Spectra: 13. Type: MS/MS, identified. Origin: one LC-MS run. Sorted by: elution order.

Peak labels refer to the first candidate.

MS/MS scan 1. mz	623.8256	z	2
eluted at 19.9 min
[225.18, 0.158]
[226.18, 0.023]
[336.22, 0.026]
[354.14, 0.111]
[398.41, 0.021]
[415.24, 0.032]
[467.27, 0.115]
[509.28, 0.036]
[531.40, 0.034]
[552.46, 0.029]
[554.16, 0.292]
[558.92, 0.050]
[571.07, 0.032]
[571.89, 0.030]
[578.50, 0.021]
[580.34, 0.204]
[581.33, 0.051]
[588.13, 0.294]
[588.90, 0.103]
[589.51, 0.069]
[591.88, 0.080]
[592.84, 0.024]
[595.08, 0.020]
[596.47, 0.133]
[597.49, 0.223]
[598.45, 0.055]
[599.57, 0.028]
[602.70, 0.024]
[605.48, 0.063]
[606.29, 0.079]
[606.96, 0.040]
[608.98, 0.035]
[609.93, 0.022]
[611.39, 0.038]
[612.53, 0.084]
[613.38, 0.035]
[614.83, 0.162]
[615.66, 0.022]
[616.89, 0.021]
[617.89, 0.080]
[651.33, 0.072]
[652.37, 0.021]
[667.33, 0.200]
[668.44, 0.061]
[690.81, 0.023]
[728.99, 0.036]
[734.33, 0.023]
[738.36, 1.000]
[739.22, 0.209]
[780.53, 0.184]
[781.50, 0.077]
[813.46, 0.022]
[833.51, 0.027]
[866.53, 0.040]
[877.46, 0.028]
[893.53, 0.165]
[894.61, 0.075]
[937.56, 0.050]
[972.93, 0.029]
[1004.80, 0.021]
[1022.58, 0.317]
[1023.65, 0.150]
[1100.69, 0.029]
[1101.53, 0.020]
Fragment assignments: y5 at 509.28, y6 +S at 596.47, y7 +A at 667.33, y8 +I at 780.53, y9 +L at 893.53, y10 +E at 1022.58, b2 +SH at 225.18, b3 +E at 354.14, b4 +L at 467.27, b5 +I at 580.34, b6 +A at 651.33, b7 +S at 738.36, b9 +GA at 866.53, b10 +A at 937.56, b11 +Y at 1100.69, b3-H2O at 336.22, precursor-H2O++ at 614.83, b5 isotope at 581.33, b6 isotope at 652.37, y7 isotope at 668.44, b7 isotope at 739.22, y8 isotope at 781.50, y9 isotope at 894.61, y10 isotope at 1023.65, b11 isotope at 1101.53
Interpretation: SHELIASGAAYK
ID confidence: 99%
Other candidates: none found

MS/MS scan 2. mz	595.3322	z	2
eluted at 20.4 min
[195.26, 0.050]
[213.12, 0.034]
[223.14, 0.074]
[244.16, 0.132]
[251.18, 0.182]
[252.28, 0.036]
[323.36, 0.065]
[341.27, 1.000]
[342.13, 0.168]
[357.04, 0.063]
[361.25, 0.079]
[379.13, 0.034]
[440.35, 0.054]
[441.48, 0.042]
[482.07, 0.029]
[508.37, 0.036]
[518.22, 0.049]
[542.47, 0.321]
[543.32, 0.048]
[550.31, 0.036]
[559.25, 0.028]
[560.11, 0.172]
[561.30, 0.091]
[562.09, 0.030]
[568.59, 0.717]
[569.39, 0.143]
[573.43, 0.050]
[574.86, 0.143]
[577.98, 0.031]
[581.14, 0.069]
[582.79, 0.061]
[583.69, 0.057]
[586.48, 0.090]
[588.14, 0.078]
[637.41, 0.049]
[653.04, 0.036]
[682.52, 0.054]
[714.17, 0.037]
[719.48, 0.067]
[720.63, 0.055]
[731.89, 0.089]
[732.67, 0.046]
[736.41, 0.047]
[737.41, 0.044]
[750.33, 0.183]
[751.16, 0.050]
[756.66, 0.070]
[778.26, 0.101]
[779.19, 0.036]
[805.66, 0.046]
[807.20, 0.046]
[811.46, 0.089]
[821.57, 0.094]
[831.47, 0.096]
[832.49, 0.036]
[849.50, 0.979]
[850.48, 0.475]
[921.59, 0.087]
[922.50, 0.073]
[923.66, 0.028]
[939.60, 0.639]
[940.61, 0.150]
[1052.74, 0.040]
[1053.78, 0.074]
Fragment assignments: y2 +PK at 244.16, y3 +P at 341.27, y4 +V at 440.35, y6 +EL at 682.52, y7 +E at 811.46, y8 +Q at 939.60, y9 +I at 1052.74, b2 +HI at 251.18, b4 +QE at 508.37, b5 +E at 637.41, b6 +L at 750.33, b7 +V at 849.50, y8-H2O at 921.59, b3-H2O at 361.25, b7-H2O at 831.47, a2 at 223.14, precursor-H2O++ at 586.48, b6 isotope at 751.16, b7 isotope at 850.48, y8 isotope at 940.61
Interpretation: HIQEELVPPK
ID confidence: 99%
Other candidates: none found

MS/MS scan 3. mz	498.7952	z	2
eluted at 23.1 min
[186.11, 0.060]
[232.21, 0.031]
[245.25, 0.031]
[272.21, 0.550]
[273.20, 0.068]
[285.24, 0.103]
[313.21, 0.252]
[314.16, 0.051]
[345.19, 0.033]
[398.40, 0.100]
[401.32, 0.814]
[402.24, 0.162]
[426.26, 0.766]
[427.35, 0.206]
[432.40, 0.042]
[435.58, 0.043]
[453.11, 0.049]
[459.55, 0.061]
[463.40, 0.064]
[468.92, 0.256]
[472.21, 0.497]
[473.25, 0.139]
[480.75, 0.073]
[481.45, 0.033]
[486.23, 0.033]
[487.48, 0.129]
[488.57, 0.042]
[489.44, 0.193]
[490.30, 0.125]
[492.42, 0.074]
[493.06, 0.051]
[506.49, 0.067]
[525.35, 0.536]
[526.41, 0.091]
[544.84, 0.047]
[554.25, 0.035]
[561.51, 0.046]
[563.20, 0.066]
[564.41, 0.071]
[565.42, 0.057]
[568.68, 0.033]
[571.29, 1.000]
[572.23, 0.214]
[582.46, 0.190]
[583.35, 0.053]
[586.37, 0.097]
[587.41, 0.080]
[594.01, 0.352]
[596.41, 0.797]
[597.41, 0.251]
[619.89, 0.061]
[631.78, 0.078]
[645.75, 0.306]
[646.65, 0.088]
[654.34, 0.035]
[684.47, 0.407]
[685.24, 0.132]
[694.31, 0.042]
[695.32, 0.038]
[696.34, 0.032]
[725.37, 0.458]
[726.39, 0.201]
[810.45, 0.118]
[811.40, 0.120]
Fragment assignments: y2 +PR at 272.21, y3 +E at 401.32, y4 +A at 472.21, y5 +V at 571.29, y6 +I at 684.47, b4 at 313.21, b5 +I at 426.26, b6 +V at 525.35, b7 +A at 596.41, b8 +E at 725.37, a4 at 285.24, y3 isotope at 402.24, b5 isotope at 427.35, y4 isotope at 473.25, b6 isotope at 526.41, y5 isotope at 572.23, b7 isotope at 597.41, b8 isotope at 726.39
Interpretation: GAALIVAEPR
ID confidence: 99%
Other candidates: none found

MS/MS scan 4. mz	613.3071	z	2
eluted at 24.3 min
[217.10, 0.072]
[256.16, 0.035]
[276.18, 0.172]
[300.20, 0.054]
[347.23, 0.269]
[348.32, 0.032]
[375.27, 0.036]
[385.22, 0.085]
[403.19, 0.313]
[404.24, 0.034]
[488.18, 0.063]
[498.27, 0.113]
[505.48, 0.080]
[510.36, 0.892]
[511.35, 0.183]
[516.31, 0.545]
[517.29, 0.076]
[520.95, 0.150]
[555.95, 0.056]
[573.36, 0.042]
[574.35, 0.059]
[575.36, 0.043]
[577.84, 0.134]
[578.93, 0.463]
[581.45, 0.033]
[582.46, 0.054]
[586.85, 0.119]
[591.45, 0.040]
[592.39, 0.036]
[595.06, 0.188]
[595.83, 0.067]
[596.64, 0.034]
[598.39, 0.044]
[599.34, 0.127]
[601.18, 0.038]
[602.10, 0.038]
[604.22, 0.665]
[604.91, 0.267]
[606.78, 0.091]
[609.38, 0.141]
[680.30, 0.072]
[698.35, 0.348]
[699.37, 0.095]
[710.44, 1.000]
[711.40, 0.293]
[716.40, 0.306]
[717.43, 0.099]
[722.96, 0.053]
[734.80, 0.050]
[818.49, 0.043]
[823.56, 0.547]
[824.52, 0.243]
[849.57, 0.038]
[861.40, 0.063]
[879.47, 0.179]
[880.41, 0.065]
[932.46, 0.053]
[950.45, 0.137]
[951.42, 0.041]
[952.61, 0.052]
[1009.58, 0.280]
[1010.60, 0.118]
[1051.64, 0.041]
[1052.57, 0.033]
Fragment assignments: y2 +TR at 276.18, y3 +A at 347.23, y4 +Y at 510.36, y5 +V at 609.38, y6 +T at 710.44, y7 +I at 823.56, y8 +E at 952.61, y9 +G at 1009.58, y9++ at 505.48, y10++ +T at 555.95, b2 +DT at 217.10, b4 +GE at 403.19, b5 +I at 516.31, b7 +TV at 716.40, b8 +Y at 879.47, b9 +A at 950.45, b10 +T at 1051.64, y5-H2O at 591.45, b3-H2O at 256.16, b4-H2O at 385.22, b5-H2O at 498.27, b6-H2O at 599.34, b7-H2O at 698.35, b8-H2O at 861.40, b9-H2O at 932.46, a4 at 375.27, precursor-H2O++ at 604.22, b4 isotope at 404.24, y4 isotope at 511.35, b5 isotope at 517.29, b7-H2O isotope at 699.37, y6 isotope at 711.40, b7 isotope at 717.43, y7 isotope at 824.52, b8 isotope at 880.41, b9 isotope at 951.42, y9 isotope at 1010.60, b10 isotope at 1052.57
Interpretation: DTGEITVYATR
ID confidence: 99%
Other candidates: none found
Protein's organism: Eubacterium limosum

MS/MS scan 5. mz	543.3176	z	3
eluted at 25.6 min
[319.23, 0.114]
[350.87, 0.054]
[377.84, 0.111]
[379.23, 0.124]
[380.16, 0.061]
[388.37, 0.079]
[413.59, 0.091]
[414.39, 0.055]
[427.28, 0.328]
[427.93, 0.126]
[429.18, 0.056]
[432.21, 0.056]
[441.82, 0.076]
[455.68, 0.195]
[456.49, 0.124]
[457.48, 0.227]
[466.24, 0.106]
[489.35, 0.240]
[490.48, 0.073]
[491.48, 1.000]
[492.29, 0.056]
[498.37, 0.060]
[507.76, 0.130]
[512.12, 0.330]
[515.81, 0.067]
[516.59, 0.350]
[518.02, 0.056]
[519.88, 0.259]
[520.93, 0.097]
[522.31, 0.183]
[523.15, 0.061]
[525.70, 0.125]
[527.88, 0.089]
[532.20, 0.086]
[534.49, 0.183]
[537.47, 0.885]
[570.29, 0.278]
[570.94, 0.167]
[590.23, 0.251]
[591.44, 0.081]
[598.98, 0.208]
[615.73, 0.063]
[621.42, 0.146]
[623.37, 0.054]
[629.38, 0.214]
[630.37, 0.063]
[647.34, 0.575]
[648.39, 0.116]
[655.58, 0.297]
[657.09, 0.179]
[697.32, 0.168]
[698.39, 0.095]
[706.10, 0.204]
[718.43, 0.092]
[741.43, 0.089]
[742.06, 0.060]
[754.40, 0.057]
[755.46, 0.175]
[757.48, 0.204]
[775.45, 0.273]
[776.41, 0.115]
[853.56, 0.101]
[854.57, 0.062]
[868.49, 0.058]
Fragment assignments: y3 +TAK at 319.23, y4 +I at 432.21, y5 +G at 489.35, y6 +T at 590.23, y7 +G at 647.34, y8 +A at 718.43, y9 +G at 775.45, y9++ at 388.37, y11++ +GV at 466.24, y12++ +V at 515.81, b7 at 697.32, b8 +G at 754.40, b8++ at 377.84, b9 +V at 853.56, b9++ at 427.28, b10++ +G at 455.68, b11++ +A at 491.48, b14++ +GTG at 598.98, b15++ +I at 655.58, b17++ +TA at 741.43, b12++ or y17+++ at 519.88, b13++ or a6 at 570.29, y7-H2O or y14++ at 629.38, b16++ or y16-H2O++ at 706.10, precursor-H2O+++ at 537.47, y5 isotope at 490.48, y7 isotope at 648.39, b7 isotope at 698.39, y9 isotope at 776.41, b9 isotope at 854.57
Interpretation: AKGDILVGVGAGTGITAK
ID confidence: 99%
Other candidates: none found
Protein's organism: Eubacterium limosum

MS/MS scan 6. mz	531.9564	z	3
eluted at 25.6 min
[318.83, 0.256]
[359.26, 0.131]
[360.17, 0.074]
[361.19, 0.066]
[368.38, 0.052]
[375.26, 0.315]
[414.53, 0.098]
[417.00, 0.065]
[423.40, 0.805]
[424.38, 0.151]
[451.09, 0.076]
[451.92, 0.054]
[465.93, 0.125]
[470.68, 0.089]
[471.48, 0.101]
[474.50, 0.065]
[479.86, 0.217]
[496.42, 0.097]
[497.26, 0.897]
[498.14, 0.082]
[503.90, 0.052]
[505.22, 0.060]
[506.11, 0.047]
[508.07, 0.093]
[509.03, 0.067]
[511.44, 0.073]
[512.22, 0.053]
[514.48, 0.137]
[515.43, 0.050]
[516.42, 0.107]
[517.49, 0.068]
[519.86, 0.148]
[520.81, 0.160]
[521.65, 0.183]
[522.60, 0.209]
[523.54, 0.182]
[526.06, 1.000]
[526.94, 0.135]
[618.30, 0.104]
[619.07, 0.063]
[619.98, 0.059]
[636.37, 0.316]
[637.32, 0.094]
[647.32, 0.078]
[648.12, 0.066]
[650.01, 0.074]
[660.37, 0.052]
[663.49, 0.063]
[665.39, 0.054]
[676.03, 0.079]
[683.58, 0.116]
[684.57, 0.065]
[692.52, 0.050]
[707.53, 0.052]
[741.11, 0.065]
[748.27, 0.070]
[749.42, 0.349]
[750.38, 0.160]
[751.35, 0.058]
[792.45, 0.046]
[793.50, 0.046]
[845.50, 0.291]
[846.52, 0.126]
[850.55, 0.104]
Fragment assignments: y5 at 647.32, y7 +PT at 845.50, y7++ at 423.40, y8++ +I at 479.86, b5 at 636.37, b5++ at 318.83, b6 +I at 749.42, b5-H2O at 618.30, precursor-H2O+++ at 526.06, b5 isotope at 637.32, b6 isotope at 750.38
Interpretation: RHNIDIPTLC(cam)NLK
ID confidence: 90%
Other candidates: none found

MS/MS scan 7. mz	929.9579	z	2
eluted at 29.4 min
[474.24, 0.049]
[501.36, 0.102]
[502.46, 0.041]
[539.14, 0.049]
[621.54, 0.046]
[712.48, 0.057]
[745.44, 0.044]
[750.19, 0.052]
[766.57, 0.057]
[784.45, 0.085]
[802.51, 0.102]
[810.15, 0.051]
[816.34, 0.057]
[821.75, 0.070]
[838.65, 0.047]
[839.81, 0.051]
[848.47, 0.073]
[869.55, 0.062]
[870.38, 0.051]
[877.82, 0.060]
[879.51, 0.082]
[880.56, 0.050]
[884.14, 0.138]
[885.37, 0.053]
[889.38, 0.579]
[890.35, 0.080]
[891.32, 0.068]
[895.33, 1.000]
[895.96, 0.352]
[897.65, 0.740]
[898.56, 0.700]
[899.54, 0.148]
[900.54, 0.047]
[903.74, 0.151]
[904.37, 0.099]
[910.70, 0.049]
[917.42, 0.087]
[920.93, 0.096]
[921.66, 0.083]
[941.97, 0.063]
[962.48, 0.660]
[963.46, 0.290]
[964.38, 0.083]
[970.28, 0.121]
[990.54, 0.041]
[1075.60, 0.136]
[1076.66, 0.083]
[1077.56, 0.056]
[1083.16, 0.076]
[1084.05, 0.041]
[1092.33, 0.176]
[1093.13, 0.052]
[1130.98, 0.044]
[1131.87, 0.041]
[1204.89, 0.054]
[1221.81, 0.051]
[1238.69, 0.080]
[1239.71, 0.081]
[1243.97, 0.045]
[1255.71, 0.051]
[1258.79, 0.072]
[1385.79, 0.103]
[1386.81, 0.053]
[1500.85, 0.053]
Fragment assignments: y8 at 962.48, y9 +L at 1075.60, y10 +Y at 1238.69, y11 +F at 1385.79, y12 +D at 1500.85, b4 at 474.24, b6 +FY at 784.45, b7 +L at 897.65, y7-NH3 at 848.47, a7 at 869.55, b7-H2O or y14++ at 879.51, precursor-H2O++ at 920.93, y8 isotope at 963.46, y9 isotope at 1076.66, y11 isotope at 1386.81
Interpretation: TKEDFYLPQVAM(ox)C(cam)LK
ID confidence: 99%
Other candidates: none found
Protein's organism: Eubacterium limosum

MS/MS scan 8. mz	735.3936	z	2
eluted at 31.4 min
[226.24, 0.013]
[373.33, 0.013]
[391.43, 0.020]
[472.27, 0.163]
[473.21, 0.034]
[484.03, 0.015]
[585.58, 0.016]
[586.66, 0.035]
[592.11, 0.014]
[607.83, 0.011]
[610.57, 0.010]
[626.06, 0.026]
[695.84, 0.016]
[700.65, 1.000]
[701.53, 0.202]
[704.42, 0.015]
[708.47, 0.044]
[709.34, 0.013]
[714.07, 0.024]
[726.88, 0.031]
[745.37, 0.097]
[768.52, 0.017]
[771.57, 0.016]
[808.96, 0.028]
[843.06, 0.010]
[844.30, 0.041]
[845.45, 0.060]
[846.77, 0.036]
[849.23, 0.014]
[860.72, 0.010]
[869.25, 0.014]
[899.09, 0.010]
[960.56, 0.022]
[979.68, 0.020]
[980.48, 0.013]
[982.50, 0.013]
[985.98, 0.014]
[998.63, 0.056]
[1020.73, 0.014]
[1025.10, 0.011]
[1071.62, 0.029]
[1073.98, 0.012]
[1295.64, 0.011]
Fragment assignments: y4 at 472.27, y6 +C(cam)I at 745.37, y7 +V at 844.30, y9 +NL at 1071.62, b9 at 998.63, b7-NH3 at 708.47, y4 isotope at 473.21, b7-NH3 isotope at 709.34
Interpretation: ALDVNLVC(cam)IPEAR
ID confidence: 99%
Other candidates: none found
Protein's organism: Eubacterium limosum

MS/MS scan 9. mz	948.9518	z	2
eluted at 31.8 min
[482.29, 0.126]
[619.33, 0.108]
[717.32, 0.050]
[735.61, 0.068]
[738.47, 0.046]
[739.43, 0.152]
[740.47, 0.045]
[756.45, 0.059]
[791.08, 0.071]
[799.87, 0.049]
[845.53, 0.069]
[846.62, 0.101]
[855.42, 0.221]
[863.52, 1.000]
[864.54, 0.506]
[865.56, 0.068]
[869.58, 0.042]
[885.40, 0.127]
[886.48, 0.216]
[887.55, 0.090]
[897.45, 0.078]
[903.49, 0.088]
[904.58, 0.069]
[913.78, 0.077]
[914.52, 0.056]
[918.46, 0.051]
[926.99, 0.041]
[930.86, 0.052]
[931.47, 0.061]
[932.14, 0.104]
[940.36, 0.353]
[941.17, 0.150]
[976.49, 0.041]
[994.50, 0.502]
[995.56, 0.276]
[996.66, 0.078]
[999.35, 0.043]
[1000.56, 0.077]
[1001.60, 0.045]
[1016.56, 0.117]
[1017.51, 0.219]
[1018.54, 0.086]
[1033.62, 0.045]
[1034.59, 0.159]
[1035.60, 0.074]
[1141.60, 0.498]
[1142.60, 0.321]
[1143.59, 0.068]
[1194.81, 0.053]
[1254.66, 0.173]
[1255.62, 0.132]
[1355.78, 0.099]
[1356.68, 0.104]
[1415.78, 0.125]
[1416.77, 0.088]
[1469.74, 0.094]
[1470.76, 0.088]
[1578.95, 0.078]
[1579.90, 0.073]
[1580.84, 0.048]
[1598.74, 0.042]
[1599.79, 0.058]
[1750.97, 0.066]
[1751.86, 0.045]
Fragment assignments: y4 at 482.29, y5 +H at 619.33, y7 +PF at 863.52, y8 +M at 994.50, y9 +F at 1141.60, y10 +L at 1254.66, y11 +T at 1355.78, y12 +N at 1469.74, y12++ at 735.61, y13 +E at 1598.74, y13++ at 799.87, b7 at 756.45, b8 +F at 903.49, b9 +M at 1034.59, b12 +PFH at 1415.78, b13 +Y at 1578.95, b15 +GD at 1750.97, y7-H2O at 845.53, y8-H2O at 976.49, y13-H2O++ at 791.08, b7-H2O at 738.47, b7-NH3 at 739.43, b8-NH3 at 886.48, b9-H2O at 1016.56, b9-NH3 at 1017.51, precursor-H2O++ at 940.36, b7-NH3 isotope at 740.47, y7 isotope at 864.54, b8-NH3 isotope at 887.55, y8 isotope at 995.56, b9-NH3 isotope at 1018.54, b9 isotope at 1035.60, y9 isotope at 1142.60, y10 isotope at 1255.62, y11 isotope at 1356.68, b12 isotope at 1416.77, y12 isotope at 1470.76, b13 isotope at 1579.90, b15 isotope at 1751.86
Interpretation: GIQENTLFMPFHYGDK
ID confidence: 99%
Other candidates: none found

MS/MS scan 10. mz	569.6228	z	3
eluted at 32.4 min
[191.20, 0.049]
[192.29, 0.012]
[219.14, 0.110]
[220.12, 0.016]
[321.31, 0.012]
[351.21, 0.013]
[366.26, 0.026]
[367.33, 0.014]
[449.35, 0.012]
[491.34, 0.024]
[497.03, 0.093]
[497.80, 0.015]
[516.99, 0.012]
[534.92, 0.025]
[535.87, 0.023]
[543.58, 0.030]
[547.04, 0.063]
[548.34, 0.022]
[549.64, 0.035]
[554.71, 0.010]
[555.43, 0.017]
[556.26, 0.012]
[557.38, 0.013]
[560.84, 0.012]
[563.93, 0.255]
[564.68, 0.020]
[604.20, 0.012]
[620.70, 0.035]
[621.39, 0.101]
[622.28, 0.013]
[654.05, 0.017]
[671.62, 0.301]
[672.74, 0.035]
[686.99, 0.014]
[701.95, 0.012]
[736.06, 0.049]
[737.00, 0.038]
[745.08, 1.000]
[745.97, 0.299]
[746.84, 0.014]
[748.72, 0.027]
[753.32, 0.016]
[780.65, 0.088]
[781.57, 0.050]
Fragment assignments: y10++ at 620.70, y11++ +T at 671.62, y12++ +F at 745.08, y12+++ at 497.03, y13++ +A at 780.65, b2 +FA at 219.14, b3 +F at 366.26, y12-H2O++ at 736.06, a2 at 191.20, precursor-H2O+++ at 563.93
Interpretation: FAFTFNYDVEGLKR
ID confidence: 90%
Other candidates: none found

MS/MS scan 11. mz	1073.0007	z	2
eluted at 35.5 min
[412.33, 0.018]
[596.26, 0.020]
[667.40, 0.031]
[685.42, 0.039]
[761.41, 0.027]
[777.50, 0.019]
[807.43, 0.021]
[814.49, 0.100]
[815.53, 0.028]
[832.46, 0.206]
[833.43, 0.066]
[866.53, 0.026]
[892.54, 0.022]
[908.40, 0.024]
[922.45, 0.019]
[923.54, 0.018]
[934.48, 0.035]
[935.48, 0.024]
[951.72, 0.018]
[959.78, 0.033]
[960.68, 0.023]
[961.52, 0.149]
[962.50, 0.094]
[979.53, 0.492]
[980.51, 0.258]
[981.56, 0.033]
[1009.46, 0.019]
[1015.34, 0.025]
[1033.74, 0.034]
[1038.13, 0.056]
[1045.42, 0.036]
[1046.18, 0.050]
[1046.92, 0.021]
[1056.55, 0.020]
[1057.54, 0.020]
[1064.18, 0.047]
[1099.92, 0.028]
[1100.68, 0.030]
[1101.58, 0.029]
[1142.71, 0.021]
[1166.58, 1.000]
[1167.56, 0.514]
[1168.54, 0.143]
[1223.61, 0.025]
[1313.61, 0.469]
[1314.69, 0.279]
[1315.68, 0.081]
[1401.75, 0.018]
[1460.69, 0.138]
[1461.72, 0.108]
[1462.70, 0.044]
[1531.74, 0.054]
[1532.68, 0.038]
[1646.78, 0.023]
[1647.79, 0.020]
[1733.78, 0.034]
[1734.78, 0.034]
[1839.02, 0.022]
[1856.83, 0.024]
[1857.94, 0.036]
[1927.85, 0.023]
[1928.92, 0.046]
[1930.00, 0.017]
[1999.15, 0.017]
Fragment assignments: y8 at 807.43, y9 +D at 922.45, y11 +PF at 1166.58, y12 +F at 1313.61, y13 +F at 1460.69, y14 +A at 1531.74, y15 +D at 1646.78, y16 +S at 1733.78, b5 at 412.33, b8 +SDA at 685.42, b9 +F at 832.46, b10 +F at 979.53, b12 +PF at 1223.61, b18 at 1856.83, b19 +A at 1927.85, b7-H2O at 596.26, b8-H2O at 667.40, b9-H2O at 814.49, b10-H2O at 961.52, precursor-H2O++ at 1064.18, b9-H2O isotope at 815.53, b9 isotope at 833.43, b10-H2O isotope at 962.50, b10 isotope at 980.51, y11 isotope at 1167.56, y12 isotope at 1314.69, y13 isotope at 1461.72, y14 isotope at 1532.68, y15 isotope at 1647.79, y16 isotope at 1734.78
Interpretation: GAVLASDAFFPFDDC(cam)ATAAAK
ID confidence: 99%
Other candidates: none found

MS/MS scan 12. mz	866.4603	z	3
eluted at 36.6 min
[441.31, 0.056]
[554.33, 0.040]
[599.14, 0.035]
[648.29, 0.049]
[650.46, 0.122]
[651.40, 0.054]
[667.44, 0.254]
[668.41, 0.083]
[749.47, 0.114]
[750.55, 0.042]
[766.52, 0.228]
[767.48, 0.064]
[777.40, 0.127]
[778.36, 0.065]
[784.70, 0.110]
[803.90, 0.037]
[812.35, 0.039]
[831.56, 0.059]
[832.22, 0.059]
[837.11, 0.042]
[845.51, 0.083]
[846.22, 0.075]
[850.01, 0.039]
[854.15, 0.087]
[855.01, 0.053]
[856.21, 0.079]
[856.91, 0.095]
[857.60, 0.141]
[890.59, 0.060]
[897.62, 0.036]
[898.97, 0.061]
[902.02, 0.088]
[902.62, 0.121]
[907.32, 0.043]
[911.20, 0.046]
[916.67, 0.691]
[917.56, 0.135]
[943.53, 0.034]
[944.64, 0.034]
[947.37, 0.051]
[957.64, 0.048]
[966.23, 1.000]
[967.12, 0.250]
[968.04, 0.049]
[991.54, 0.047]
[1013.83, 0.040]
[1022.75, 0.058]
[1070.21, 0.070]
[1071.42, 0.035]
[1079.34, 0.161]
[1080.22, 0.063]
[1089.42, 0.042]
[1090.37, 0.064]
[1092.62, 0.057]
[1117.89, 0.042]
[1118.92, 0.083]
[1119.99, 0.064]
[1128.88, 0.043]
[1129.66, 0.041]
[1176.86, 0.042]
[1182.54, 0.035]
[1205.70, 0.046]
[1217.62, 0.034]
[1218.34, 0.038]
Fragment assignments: y6 at 648.29, y7 +E at 777.40, y8 +I at 890.59, y10 +TT at 1092.62, y11 +I at 1205.70, y17++ at 916.67, y18++ +V at 966.23, y19++ +I at 1022.75, y20++ +L at 1079.34, b4 at 441.31, b5 +L at 554.33, b6 +I at 667.44, b7 +V at 766.52, b6-NH3 at 650.46, b7-NH3 at 749.47, b17-H2O++ at 902.02, b8-H2O or b16-H2O++ at 845.51, b6-NH3 isotope at 651.40, b6 isotope at 668.41, b7-NH3 isotope at 750.55, b7 isotope at 767.48, y7 isotope at 778.36
Interpretation: NNLVLIVPQGNTEITTIEDLGTDK
ID confidence: 90%
Other candidates: none found

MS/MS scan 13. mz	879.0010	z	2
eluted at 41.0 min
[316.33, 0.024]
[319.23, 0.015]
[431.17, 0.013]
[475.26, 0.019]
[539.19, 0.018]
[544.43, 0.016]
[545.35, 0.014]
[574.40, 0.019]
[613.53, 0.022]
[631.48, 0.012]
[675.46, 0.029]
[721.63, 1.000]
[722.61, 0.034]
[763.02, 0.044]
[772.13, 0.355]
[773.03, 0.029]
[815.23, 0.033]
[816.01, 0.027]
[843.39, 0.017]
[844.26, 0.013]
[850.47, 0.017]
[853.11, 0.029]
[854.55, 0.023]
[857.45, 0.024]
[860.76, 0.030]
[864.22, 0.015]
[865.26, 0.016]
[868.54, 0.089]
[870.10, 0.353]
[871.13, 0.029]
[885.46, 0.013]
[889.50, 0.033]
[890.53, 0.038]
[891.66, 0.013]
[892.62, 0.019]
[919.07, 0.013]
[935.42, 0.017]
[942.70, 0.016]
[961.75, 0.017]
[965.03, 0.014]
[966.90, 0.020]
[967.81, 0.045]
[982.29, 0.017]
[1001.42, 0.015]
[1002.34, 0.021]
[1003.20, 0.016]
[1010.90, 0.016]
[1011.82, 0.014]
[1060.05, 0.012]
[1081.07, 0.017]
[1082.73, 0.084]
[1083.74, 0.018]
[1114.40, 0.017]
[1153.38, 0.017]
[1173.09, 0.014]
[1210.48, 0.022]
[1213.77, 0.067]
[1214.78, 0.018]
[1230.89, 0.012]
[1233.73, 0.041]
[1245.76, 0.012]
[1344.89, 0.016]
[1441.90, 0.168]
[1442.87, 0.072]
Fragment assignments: y8 at 868.54, y9 +V at 967.81, y10 +D at 1082.73, y11 +M at 1213.77, y13 +PM at 1441.90, y13++ at 721.63, y14++ +T at 772.13, b3 +TLT at 316.33, b6 +PMM at 675.46, b8 +DV at 889.50, y14-H2O++ at 763.02, precursor-H2O++ at 870.10, y10 isotope at 1083.74, y11 isotope at 1214.78, y13 isotope at 1442.87
Interpretation: TLTPMMDVPIILLTAK
ID confidence: 99%
Other candidates: none found
Protein's organism: Eubacterium limosum

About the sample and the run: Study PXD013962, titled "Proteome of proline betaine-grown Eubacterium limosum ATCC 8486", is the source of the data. The analysed material came from Eubacterium limosum. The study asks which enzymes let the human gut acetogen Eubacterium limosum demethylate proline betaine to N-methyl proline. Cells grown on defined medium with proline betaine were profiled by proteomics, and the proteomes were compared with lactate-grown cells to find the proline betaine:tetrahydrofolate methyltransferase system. Sample details: strain: ATCC 8486; material: cells; medium: defined medium with 50 mM proline betaine; treatment: growth substrate proline betaine. Peptides were produced with trypsin as the protease. MS/MS acquired on Orbitrap Fusion. Expect fragment mass errors of up to 0.5 m/z.